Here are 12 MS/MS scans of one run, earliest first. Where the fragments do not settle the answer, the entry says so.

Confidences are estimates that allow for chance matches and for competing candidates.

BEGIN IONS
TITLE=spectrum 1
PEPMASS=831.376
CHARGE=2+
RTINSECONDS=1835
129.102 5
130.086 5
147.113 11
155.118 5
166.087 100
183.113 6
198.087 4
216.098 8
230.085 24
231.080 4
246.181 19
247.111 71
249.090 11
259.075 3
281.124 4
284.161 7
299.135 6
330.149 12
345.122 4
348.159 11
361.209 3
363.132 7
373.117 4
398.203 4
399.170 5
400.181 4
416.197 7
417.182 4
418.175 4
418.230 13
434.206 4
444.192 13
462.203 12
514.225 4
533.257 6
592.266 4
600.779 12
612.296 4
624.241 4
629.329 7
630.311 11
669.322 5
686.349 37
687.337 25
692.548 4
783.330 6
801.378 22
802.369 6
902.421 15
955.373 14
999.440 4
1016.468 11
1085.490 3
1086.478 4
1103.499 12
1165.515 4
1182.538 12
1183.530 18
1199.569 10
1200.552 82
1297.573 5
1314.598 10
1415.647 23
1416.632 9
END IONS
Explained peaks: -
What it could be: no peptide assigned

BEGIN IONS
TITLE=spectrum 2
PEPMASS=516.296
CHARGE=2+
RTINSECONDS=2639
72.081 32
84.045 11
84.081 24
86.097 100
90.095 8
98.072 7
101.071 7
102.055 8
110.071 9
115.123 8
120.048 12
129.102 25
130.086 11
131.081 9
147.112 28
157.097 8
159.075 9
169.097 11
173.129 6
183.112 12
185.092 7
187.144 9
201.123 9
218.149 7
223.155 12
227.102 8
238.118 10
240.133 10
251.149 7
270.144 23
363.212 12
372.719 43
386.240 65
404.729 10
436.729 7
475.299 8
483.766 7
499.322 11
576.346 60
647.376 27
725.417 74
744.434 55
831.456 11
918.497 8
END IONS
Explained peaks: 147.112 = y1+ +K, 218.149 = y2+ +A, 744.434 = y6+, 372.719 = y6++, 918.497 = y8+ +SS, 201.123 = b2+ +LS, 129.102 = y1-H2O+, 130.086 = y1-NH3+, 183.112 = b2-H2O+, 270.144 = b3-H2O+, 173.129 = a2+, 84.045 = imm. E-H2O, 84.081 = imm. K-NH3, 86.097 = imm. L/I, 101.071 = imm. Q, 102.055 = imm. E
What it could be:
#1 LSSLEQRAK (0.80)

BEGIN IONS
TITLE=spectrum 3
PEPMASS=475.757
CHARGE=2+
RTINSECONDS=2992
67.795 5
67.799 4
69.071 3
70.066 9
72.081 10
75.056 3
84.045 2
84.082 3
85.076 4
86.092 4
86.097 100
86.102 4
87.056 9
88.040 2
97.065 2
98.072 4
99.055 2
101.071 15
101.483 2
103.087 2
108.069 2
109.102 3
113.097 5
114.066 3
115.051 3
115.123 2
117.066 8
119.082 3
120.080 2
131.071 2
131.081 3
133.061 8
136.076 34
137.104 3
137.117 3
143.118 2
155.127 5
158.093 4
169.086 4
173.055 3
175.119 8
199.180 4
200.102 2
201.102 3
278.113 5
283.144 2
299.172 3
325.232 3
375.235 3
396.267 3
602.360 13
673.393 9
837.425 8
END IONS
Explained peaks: 175.119 = y1+ +R, 375.235 = y3+ +IS, 602.360 = y5+ +QV, 673.393 = y6+ +A, 115.051 = b2+ +GG, 278.113 = b3+ +Y, 158.093 = y1-NH3+, 87.056 = a2+, 200.102 = internal AQ, 299.172 = internal AQV, 72.081 = imm. V, 84.045 = imm. Q-NH3, 86.097 = imm. L/I, 101.071 = imm. Q, 136.076 = imm. Y
What it could be:
#1 GGYAQVISR (0.60)

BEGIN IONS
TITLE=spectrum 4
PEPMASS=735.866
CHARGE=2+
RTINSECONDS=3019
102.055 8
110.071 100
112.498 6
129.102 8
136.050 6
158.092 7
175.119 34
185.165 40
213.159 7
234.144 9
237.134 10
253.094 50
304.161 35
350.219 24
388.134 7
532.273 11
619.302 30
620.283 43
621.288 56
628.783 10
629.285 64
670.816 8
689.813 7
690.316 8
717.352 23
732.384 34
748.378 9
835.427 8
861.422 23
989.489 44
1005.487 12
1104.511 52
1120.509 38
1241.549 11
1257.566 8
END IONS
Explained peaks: -
What it could be: no confident match

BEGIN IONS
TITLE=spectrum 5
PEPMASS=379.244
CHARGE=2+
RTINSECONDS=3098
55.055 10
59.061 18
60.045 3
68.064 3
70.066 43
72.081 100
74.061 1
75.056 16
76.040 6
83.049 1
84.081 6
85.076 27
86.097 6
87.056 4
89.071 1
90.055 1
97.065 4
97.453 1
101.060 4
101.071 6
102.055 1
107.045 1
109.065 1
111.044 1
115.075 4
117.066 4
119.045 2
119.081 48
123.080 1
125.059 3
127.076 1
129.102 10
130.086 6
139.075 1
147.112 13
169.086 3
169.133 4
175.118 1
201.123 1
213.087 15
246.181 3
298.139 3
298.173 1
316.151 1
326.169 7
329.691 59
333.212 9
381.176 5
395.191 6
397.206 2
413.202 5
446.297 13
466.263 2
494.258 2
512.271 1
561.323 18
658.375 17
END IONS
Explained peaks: 147.112 = y1+ +K, 246.181 = y2+ +V, 446.297 = y4+ +TV, 129.102 = y1-H2O+, 130.086 = y1-NH3+, 74.061 = a1+, 70.066 = imm. P, 72.081 = imm. V, 84.081 = imm. K-NH3, 86.097 = imm. L/I
What it could be:
#1 TPITVVK (0.30)
Likely interfering peptide: VPDISVK, 2+, precursor 379.23. Ions: 333.212 = y3+, 512.271 = b5+, 561.323 = y5+, 658.375 = y6+

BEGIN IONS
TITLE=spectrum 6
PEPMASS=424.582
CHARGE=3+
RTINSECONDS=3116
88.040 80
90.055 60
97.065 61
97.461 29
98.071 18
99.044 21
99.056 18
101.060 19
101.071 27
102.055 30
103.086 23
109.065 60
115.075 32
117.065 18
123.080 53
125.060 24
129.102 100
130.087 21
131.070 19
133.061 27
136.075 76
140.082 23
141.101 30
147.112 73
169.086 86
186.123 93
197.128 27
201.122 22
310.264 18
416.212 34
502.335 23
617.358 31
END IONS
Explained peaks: -
What it could be: not identified

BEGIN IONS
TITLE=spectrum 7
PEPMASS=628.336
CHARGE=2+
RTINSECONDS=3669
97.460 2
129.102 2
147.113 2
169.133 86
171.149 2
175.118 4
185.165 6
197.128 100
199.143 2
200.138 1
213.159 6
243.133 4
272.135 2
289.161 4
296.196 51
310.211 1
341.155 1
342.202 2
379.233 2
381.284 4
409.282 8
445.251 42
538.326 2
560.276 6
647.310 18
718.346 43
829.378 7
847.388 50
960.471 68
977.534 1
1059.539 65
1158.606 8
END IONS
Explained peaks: -
What it could be: not identified

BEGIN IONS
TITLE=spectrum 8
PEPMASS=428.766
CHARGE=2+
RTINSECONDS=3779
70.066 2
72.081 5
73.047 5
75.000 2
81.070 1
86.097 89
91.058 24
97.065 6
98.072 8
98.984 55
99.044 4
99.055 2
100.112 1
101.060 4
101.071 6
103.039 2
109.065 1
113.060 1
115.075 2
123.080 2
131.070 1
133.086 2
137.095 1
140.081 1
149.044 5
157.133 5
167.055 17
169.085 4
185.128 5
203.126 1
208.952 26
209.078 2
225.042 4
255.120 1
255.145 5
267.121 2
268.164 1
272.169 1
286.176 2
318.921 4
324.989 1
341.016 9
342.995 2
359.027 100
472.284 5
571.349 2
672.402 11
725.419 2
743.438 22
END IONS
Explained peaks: -
What it could be: unknown

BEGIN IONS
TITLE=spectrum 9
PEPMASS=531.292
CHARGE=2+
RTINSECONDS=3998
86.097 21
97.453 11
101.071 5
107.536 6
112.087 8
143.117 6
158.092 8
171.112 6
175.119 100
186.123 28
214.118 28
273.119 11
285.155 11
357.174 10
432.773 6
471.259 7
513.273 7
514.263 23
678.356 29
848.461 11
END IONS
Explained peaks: -
What it could be: no reliable match

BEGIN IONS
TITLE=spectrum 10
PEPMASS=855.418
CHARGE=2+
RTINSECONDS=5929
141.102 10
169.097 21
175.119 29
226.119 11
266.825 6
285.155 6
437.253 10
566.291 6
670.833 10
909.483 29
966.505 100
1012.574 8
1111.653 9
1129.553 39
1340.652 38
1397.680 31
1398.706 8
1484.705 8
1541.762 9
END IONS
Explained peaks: -
What it could be: not identified

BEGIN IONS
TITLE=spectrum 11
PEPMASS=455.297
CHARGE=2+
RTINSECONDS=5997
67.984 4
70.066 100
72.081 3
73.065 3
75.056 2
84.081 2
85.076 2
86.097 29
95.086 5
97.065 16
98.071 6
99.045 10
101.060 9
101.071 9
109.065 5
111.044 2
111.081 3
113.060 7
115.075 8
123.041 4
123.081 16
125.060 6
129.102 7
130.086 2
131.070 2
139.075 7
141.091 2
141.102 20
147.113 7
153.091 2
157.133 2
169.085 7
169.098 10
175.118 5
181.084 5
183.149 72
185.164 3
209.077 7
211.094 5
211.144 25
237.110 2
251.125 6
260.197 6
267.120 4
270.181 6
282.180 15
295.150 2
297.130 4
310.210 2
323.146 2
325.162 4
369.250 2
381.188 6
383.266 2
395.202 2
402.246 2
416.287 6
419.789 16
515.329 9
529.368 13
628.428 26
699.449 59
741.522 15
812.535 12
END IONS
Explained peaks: -
What it could be: no peptide assigned

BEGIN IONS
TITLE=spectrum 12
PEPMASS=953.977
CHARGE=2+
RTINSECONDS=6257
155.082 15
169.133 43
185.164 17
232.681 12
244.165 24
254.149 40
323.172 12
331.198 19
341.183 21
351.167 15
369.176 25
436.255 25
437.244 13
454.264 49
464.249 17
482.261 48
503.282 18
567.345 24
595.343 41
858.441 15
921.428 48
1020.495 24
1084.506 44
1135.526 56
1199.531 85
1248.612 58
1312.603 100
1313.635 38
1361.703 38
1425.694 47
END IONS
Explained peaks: -
What it could be: no peptide assigned

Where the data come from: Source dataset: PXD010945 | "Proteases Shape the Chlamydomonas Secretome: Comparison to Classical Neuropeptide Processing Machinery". Sample species: Chlamydomonas reinhardtii. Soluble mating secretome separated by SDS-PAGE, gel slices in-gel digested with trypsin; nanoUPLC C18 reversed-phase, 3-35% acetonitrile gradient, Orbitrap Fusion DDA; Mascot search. Experimental condition: material: soluble secretome of mating gametes; extract: SDS-PAGE gel slice, tryptic digest. The peptides result from digestion with trypsin. Spectrometer: Orbitrap Fusion.